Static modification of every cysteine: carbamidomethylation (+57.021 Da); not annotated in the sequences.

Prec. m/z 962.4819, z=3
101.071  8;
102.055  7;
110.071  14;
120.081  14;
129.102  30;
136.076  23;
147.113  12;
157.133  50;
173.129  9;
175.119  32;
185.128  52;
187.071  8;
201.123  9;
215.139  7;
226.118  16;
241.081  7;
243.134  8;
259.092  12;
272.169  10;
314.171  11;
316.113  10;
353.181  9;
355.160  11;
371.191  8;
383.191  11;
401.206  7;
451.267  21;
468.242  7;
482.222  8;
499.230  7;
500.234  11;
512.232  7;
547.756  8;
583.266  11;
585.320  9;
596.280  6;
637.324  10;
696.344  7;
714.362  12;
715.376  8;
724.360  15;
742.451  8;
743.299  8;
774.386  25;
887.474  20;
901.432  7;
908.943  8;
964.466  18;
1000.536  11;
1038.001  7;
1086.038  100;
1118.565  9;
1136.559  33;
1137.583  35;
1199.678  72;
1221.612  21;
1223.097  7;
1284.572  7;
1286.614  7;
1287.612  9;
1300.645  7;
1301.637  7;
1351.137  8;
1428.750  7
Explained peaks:
- y1, 175.119
- y3, 451.267
- y5, 637.324
- y6, 774.386
- y7, 887.474
- y17++, 1086.038
- y18++, 1136.559
- y20++, 1221.612
- b2, 185.128
- b3, 314.171
- b5, 500.234
- b7, 714.362
- y15-H2O++, 964.466
- b5-H2O, 482.222
- a2, 157.133
- int. EG, 187.071
- int. LT, 215.139
- int. PQ, 226.118
- int. EE-H2O, 241.081
- int. LE, 243.134
- int. EE, 259.092
- int. EEG, 316.113
- int. QEI-H2O, 353.181
- int. PQE, 355.160
- int. QEI, 371.191
- int. PQEI, 468.242
- int. PQEICD, 743.299
- immonium Q, 101.071
- immonium E, 102.055
- immonium H, 110.071
- immonium Y, 136.076
Potential peptides:
1. ALEEGLTPQEICDKYHIIHADIYR picked at isotope +1 [strong]
Modifications: only the fixed ones
Chemical formula: C128H198N34O40S
Share of listed intensity explained: 60%
Organism: Homo sapiens
Measured neutral mass: 2884.424 Da (M+1 peak)

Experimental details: Origin (species): Homo sapiens. The digest was prepared with trypsin. The method of fragmentation was HCD.